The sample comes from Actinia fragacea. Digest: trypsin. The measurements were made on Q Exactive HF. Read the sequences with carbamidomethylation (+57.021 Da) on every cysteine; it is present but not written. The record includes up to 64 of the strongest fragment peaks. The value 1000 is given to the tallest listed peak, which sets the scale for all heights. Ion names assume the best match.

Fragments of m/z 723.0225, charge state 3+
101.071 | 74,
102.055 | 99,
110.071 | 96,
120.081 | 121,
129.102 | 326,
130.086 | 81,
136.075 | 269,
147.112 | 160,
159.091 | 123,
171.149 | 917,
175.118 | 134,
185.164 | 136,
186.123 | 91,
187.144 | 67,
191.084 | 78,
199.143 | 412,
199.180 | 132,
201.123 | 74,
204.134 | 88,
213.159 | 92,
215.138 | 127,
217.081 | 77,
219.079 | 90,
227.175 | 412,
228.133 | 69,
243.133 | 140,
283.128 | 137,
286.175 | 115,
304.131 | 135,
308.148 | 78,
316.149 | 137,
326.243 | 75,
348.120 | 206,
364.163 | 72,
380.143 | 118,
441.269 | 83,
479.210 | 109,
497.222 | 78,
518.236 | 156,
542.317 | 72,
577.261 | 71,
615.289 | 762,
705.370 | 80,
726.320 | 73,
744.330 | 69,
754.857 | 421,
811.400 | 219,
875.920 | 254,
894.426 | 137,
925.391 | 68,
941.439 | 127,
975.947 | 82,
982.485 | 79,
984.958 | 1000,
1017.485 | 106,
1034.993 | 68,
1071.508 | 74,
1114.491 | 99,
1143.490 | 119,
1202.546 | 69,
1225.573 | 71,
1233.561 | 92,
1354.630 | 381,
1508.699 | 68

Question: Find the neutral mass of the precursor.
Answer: 2166.046 Da, from (m/z − 1.00728) × 3.

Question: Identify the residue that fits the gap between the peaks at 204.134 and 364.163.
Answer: Gap 160.029: cysteine (C) with carbamidomethylation, residue mass 160.031.

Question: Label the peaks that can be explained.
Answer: 102.06 -> immonium E; 129.10 -> y1-H2O; 130.09 -> y1-NH3; 147.11 -> y1; 171.15 -> a2; 186.12 -> y2-H2O; 191.08 -> internal SM-CO; 199.14 -> b2; 204.13 -> y2; 215.14 -> internal EI-CO; 219.08 -> internal SM; 243.13 -> internal EI; 286.18 -> b3; 308.15 -> y6²⁺; 348.12 -> internal SME; 364.16 -> y3; 518.24 -> y5; 615.29 -> y6; 726.32 -> y7-H2O; 744.33 -> y7; 754.86 -> y14²⁺; 811.40 -> y15²⁺; 875.92 -> y16²⁺; 941.44 -> y17²⁺; 975.95 -> y18-H2O²⁺; 984.96 -> y18²⁺; 1508.70 -> y14

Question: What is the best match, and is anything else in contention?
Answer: VVSMEIPRPVEGEEPPGCGK - 0.99